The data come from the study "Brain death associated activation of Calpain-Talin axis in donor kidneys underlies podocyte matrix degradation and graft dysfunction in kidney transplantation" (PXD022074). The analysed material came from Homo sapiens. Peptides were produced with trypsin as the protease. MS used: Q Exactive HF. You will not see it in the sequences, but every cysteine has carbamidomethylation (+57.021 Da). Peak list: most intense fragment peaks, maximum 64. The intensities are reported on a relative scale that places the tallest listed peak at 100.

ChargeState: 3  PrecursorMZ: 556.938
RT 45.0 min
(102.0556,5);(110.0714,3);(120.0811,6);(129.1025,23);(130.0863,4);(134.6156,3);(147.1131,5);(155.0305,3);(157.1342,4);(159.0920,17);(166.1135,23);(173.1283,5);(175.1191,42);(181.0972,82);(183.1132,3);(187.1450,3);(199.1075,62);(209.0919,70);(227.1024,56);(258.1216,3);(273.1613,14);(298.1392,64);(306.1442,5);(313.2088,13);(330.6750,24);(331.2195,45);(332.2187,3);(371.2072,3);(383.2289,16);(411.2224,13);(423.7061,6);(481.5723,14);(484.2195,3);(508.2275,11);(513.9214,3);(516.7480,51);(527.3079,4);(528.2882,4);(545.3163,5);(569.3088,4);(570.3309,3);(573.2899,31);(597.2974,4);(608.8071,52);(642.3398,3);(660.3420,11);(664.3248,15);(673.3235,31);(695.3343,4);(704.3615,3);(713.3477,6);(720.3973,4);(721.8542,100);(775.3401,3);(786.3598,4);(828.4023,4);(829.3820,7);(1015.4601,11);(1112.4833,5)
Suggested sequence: EPPEAIWADDVDRR, near certain, 99%
Modified residues: none
Calculated monoisotopic mass: 1667.7903 Da
Matched intensity: 80%
Protein: Pyruvate kinase PKLR (PKLR, P30613)
Species: Homo sapiens
Observed mass: 1667.792 Da
Order taken from the database: A8-D9, V11-D12
Explained peaks: {"y12 2+": 721.8542, "b2-H2O": 209.0919, "PEA internal": 298.1392, "a2": 199.1075, "b2": 227.1024, "y10 2+": 608.8071, "y8 2+": 516.7480, "y2": 331.2195, "y1": 175.1191, "y11 2+": 673.3235, "y9 2+": 573.2899, "y5 2+": 330.6750, "y2 2+": 166.1135, "W immonium": 159.0920, "y11-H2O 2+": 664.3248, "y12 3+": 481.5723, "y4 2+": 273.1613, "y2-H2O": 313.2088, "PEAI internal": 411.2224, "y5": 660.3420, "y8-NH3 2+": 508.2275, "y8-NH3": 1015.4601, "y7-NH3": 829.3820, "y7 2+": 423.7061, "y12-NH3 2+": 713.3477, "y4": 545.3163, "b3-H2O": 306.1442, "a1": 102.0556, "y4-NH3": 528.2882, "y4-H2O": 527.3079, "y7-H2O": 828.4023, "AIW internal": 371.2072, "y13 3+": 513.9214, "WA internal": 258.1216}